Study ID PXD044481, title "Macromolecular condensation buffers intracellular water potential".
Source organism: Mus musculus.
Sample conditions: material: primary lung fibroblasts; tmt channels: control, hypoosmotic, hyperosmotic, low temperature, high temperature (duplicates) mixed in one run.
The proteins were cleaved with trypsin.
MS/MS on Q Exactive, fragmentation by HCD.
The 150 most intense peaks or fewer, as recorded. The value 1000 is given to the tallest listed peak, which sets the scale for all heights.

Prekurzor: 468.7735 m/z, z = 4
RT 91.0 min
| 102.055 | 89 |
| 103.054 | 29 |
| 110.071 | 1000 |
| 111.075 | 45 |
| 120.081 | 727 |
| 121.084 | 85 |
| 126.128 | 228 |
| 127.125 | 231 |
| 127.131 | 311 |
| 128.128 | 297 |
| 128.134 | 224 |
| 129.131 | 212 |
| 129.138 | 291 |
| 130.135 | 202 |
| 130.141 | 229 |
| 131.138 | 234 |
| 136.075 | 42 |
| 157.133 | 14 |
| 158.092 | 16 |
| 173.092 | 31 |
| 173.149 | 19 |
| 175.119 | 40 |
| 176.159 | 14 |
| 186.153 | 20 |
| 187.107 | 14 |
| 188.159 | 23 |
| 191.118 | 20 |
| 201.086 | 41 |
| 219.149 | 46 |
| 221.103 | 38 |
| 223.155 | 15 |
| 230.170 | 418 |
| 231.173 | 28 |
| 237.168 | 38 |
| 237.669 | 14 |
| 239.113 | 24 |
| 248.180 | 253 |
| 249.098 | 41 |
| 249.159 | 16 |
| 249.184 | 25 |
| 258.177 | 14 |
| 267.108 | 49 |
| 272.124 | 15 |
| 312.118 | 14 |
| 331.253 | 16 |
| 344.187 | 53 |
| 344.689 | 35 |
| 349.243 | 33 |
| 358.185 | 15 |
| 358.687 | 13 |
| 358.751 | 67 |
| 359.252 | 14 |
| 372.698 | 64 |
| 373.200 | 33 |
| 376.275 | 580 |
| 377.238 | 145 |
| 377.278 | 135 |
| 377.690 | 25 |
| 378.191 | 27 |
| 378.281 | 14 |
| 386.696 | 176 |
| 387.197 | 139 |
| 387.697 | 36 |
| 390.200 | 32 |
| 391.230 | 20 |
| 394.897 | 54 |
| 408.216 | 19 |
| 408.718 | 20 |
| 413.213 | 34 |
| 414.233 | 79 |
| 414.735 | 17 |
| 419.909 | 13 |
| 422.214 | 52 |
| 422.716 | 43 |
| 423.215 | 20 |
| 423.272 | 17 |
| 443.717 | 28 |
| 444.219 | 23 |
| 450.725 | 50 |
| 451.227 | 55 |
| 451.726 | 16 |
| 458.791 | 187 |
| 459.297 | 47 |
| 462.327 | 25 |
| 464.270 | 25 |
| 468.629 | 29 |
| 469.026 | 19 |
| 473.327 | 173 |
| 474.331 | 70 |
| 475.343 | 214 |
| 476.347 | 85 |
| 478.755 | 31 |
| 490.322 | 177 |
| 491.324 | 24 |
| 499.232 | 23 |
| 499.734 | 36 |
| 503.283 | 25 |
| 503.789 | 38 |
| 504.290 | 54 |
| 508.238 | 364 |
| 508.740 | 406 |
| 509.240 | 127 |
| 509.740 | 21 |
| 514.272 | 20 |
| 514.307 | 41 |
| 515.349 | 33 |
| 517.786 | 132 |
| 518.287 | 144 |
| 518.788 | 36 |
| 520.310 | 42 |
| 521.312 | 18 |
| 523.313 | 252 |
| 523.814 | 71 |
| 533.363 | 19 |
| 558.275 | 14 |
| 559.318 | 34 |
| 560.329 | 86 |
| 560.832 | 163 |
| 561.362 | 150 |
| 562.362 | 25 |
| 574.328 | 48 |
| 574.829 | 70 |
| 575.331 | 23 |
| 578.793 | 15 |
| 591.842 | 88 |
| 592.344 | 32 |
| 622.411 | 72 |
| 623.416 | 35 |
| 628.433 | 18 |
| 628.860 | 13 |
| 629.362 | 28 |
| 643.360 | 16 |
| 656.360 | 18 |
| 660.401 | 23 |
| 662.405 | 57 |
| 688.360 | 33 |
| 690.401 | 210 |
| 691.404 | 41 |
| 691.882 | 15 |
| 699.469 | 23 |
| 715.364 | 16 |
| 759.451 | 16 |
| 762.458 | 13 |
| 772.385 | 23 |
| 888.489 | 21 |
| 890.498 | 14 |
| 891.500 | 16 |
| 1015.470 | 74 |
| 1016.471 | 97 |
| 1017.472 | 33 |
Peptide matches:
  [+229.1629]-FLAEHEAEALRK[+229.1629] [0.99]
Modifications: a TMT 6/10/11-plex tag on the N-terminus and a TMT 6/10/11-plex tag on K12
Chemical formula: C79[13C]8H140N20[15N]2O23
Precursor mass error: -1.2 ppm
Share of listed intensity explained: 63%
Cleavages seen: 9 of 11
Protein: Nesprin-1 (Syne1, Q6ZWR6)
Location: 3775-3786
Precursor neutral mass: 1871.065 Da
Residues the ladder does not order: A9-R11
Annotation: y1 at 376.275, y4++ at 358.751, y5++ at 423.272, y6++ at 458.791, y7++ at 523.313, y8++ at 591.842, y8+++ at 394.897, y9++ at 656.360, y10++ at 691.882, b1 at 377.238, b2 at 490.322, b3 at 561.362, b4 at 690.401, b5++ at 414.233, b6++ at 478.755, b7++ at 514.272, b8++ at 578.793, y2-NH3 at 515.349, y2-NH3++ at 258.177, y3-NH3 at 628.433, y4-NH3 at 699.469, y7-H2O++ at 514.307, a1 at 349.243, a2 at 462.327, a3 at 533.363, a4 at 662.405, precursor-H2O++++ at 464.270, int. AE-CO at 173.092, int. AE at 201.086, int. EH-CO at 239.113, int. EH-H2O at 249.098, int. EH at 267.108, int. AEA at 272.124, int. LAEH at 451.227, imm(E) at 102.055, imm(H) at 110.071, imm(F) at 120.081, whole tag at 230.170, reporter ion at 126.128, reporter ion at 127.125, reporter ion at 127.131, reporter ion at 128.128, reporter ion at 128.134, reporter ion at 129.131, reporter ion at 129.138, reporter ion at 130.135, reporter ion at 130.141, reporter ion at 131.138, imm(H) iso1 at 111.075, imm(F) iso1 at 121.084, whole tag iso1 at 231.173, y4++ iso1 at 359.252, y1 iso1 at 377.278, y1 iso2 at 378.281, b5++ iso1 at 414.735, y6++ iso1 at 459.297, b2 iso1 at 491.324, y7++ iso1 at 523.814, b3 iso1 at 562.362, y8++ iso1 at 592.344, b4 iso1 at 691.404